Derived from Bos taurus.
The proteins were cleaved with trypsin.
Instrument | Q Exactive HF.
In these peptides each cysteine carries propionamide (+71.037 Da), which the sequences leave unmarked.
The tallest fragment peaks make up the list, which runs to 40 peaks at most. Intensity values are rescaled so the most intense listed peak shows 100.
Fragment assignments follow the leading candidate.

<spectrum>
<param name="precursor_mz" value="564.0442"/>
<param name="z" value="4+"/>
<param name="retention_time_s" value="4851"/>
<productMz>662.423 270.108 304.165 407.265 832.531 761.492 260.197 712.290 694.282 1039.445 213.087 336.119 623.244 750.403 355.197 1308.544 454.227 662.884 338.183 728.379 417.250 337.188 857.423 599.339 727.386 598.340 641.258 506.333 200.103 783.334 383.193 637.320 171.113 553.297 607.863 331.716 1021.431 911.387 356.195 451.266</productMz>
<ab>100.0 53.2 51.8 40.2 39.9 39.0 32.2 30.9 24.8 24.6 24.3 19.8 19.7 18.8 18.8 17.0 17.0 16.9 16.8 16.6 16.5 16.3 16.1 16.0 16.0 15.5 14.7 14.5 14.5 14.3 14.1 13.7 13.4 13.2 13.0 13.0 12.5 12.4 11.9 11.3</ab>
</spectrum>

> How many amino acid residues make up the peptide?
Residue count: 22.

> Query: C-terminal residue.
K, lysine.

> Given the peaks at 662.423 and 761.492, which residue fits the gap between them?
The difference is 99.069, which corresponds to valine (V), residue mass 99.068.

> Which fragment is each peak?
260.20 [y2], 407.27 [y3], 506.33 [y4], 662.42 [y6], 331.72 [y6++], 761.49 [y7], 832.53 [y8], 607.86 [y12++], 336.12 [b3], 641.26 [b6], 712.29 [b7], 783.33 [b8], 911.39 [b9], 1039.45 [b10], 1308.54 [b13], 662.88 [y13-H2O++], 623.24 [b6-H2O], 694.28 [b7-H2O], 1021.43 [b10-H2O], 171.11 [internal GL], 200.10 [internal AQ], 213.09 [internal PD], 270.11 [internal PDG], 304.17 [internal GVF], 383.19 [internal PDGL], 417.25 [internal GVFL], 454.23 [internal PDGLA], 553.30 [internal PDGLAV]

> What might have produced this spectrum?
YGDFGTAAQQPDGLAVVGVFLK
Chance of being right: 0.99